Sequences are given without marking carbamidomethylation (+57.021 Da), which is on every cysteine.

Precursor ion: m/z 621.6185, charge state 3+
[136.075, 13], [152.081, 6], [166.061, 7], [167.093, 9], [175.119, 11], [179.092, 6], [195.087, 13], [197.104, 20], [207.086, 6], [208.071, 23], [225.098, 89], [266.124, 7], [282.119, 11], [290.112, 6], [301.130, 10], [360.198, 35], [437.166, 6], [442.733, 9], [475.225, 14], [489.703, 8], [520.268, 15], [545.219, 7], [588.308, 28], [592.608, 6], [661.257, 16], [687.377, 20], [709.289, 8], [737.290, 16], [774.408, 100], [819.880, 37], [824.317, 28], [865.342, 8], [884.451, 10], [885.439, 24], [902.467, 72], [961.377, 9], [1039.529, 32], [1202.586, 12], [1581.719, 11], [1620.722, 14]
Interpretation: SHGSYEYHQSVIDNAR
Chance of being right: 99%
Alternatives: none
Modifications: none; Formula: C79H115N25O28; Theoretical neutral mass: 1861.8343 Da; Matched intensity: 87%; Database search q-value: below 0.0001; Source protein: Pyruvate kinase (SMACR_04927, A0A8S8ZME6); Organism: Sordaria macrospora; Measured neutral mass: 1861.834 Da; Specificity: one end was not made by the enzyme; Order taken from the database: S4-E6, N14-A15
Annotated peaks: {"immonium Y": 136.075, "internal-HG-CO": 167.093, "y1": 175.119, "internal-HG": 195.087, "a2": 197.104, "b2-H2O": 207.086, "b2": 225.098, "internal-HQ": 266.124, "b3": 282.119, "internal-YH": 301.130, "y3": 360.198, "internal-GSYE": 437.166, "y8-H2O++": 442.733, "y4": 475.225, "y9++": 520.268, "b9++": 545.219, "y5": 588.308, "y15+++": 592.608, "b6": 661.257, "y6": 687.377, "y7": 774.408, "y14++": 819.880, "b7": 824.317, "y8-H2O": 884.451, "y8-NH3": 885.439, "y8": 902.467, "b8": 961.377, "y9": 1039.529, "y10": 1202.586, "y13": 1581.719}

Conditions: The material is from Sordaria macrospora. Experimental condition: strain: R19027 (wild type); genotype: wild type; genome: PRJNA391581; material: mycelium; time: 7 days; medium: BMM liquid medium; method: trypsin digestion, pH 8. The peptides come from proteins digested with trypsin.